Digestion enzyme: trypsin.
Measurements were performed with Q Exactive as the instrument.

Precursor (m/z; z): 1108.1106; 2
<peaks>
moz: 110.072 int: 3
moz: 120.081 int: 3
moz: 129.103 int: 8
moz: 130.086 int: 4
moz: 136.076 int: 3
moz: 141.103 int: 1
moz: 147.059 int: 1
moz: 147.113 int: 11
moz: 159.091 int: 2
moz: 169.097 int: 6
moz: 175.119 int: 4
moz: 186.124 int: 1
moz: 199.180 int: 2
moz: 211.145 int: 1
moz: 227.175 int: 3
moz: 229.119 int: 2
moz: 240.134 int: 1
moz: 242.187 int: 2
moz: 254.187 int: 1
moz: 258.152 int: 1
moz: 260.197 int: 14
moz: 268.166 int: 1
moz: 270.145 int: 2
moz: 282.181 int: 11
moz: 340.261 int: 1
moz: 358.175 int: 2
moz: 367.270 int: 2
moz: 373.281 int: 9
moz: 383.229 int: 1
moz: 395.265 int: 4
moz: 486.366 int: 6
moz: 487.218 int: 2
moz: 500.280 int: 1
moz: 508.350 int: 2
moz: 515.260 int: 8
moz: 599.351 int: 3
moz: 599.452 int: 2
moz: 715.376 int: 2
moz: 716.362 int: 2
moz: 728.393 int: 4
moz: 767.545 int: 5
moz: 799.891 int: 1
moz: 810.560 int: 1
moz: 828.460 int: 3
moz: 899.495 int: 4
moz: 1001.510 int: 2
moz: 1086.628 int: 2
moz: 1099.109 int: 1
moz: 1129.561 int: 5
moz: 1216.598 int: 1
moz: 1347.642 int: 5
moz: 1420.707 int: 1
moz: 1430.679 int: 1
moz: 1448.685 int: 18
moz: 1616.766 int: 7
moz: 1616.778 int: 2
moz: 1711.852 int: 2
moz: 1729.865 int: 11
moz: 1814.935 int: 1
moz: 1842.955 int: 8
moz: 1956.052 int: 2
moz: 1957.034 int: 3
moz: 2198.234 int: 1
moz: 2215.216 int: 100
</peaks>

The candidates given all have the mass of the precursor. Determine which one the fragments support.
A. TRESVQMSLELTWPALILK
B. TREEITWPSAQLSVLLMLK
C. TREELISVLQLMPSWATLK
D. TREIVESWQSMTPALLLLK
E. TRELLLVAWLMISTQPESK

Answer: D

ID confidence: 0.99
Fragment annotation:
- y(1)-H2O+, 129.103
- y(1)-NH3+, 130.086
- y(1)+, 147.113
- imm W, 159.091
- y(2)-H2O+, 242.187
- b(2)+, 258.152
- y(2)+, 260.197
- int TPA, 270.145
- int PAL, 282.181
- int LLL, 340.261
- y(3)+, 373.281
- int TPAL, 383.229
- int PALL, 395.265
- y(4)+, 486.366
- b(4)+, 500.280
- int PALLL, 508.350
- b(5)+, 599.351
- y(5)+, 599.452
- b(6)+, 728.393
- y(7)+, 767.545
- b(14)-H2O++, 799.891
- b(8)+, 1001.510
- precursor-H2O++, 1099.109
- b(9)+, 1129.561
- b(10)+, 1216.598
- b(11)+, 1347.642
- b(12)-H2O+, 1430.679
- b(12)+, 1448.685
- b(14)+, 1616.778
- b(15)-H2O+, 1711.852
- b(15)+, 1729.865
- b(16)+, 1842.955
- b(17)+, 1956.052
- precursor+, 2215.216